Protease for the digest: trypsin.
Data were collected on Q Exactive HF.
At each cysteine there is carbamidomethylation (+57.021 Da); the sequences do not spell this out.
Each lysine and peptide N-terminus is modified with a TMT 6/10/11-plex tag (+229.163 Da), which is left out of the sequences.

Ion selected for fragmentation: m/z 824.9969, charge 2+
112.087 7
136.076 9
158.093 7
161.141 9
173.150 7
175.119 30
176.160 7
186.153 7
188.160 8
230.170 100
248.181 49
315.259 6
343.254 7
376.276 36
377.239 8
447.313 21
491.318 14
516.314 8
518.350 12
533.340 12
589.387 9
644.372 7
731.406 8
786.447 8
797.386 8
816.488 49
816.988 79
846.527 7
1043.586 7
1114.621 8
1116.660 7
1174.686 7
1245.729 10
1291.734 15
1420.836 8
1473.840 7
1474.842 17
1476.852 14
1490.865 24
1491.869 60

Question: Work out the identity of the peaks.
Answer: 230.170 [intact tag]; 816.988 [precursor-NH3^2 13C]; 816.488 [precursor-NH3^2]; 376.276 [y1]; 447.313 [y2]; 518.350 [y3]; 533.340 [b2]; 589.387 [y4]; 516.314 [b2-NH3]; 377.239 [b1]; 786.447 [b5-NH3]; 1114.621 [b9-NH3]; 112.087 [immonium R-NH3]; 846.527 [y7]; 1116.660 [y10]; 644.372 [b3-NH3]; 1043.586 [b8-NH3]

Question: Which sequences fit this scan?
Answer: FRQAASGLAAAK (99%)